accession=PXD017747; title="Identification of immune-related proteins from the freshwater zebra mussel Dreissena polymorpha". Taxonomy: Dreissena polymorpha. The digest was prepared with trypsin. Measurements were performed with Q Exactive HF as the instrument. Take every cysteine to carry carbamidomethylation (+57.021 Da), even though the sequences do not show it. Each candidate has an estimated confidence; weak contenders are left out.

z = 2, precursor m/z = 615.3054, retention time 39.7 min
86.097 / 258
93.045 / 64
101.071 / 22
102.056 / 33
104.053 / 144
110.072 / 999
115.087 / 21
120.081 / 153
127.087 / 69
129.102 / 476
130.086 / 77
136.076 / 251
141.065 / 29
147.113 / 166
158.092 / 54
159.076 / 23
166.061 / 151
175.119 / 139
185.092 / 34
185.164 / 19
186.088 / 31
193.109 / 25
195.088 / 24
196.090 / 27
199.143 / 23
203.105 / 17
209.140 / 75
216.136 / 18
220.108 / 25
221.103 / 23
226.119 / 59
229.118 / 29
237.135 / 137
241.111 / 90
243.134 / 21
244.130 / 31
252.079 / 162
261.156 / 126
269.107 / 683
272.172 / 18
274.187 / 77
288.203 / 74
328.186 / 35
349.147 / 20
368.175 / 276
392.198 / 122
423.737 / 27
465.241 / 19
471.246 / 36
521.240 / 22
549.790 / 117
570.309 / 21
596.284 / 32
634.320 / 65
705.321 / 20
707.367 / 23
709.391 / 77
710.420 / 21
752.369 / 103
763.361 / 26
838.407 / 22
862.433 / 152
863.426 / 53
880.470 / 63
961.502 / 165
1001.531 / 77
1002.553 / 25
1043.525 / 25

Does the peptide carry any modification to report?
None.

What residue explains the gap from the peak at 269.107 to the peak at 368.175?
Subtraction gives 99.068, which matches the residue mass of valine (V) (99.068).

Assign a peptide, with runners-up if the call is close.
MHVVEIEMNK [secure]

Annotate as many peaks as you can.
86.097: L/I immonium | 102.056: E immonium | 104.053: M immonium | 110.072: H immonium | 129.102: y1-H2O | 130.086: y1-NH3 | 147.113: y1 | 199.143: int. VV | 209.140: int. HV-CO | 229.118: int. VE | 237.135: int. HV | 241.111: a2 | 243.134: int. EI | 244.130: y2-NH3 | 261.156: y2 | 269.107: b2 | 328.186: int. VVE | 368.175: b3 | 392.198: y3 | 471.246: int. VEIE | 521.240: y4 | 549.790: y9 2+ | 596.284: b5 | 634.320: y5 | 763.361: y6 | 838.407: b7 | 862.433: y7 | 961.502: y8